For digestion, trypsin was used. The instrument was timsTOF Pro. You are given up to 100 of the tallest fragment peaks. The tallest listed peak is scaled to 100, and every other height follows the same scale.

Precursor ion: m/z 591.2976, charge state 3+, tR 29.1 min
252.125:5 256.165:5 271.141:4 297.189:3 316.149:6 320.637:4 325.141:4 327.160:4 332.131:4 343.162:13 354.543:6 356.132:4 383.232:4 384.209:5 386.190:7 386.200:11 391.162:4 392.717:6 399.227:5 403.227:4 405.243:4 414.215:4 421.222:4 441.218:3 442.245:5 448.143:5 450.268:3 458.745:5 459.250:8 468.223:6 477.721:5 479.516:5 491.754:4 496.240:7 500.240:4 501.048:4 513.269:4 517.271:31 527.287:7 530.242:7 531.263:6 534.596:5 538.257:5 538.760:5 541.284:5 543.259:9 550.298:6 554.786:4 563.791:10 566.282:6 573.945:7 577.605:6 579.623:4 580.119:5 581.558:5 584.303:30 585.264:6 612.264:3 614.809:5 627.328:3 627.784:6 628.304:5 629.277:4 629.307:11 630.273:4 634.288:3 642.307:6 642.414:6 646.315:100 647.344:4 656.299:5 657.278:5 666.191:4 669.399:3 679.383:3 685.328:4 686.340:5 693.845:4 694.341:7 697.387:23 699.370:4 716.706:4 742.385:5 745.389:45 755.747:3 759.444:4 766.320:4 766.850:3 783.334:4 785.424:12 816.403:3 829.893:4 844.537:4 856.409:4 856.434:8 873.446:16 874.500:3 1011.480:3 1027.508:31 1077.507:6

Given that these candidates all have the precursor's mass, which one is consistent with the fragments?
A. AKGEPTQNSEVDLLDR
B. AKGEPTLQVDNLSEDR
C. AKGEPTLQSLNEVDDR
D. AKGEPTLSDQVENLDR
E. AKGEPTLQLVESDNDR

Answer: D
Looking at matched b and y ions, we get 5 for A, 5 for B, 5 for C, 15 for D and 5 for E.

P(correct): 0.99
Explained peaks:
646.315	y5
745.389	y6
517.271	y4
1027.508	b10
584.303	b6
697.387	b7
873.446	y7
343.162	int(DQV)
386.200	b4
563.791	b11++
642.307	int(PTLSDQ)
316.149	int(LSD)
392.717	b8++
566.282	b6-H2O
628.304	b12++
538.760	y9++ iso1
538.257	y9++
500.240	y4-NH3
554.786	b11-H2O++
403.227	y3
693.845	y12++
685.328	b13++
856.409	y7-NH3
629.277	y5-NH3
679.383	b7-H2O
441.218	b9-H2O++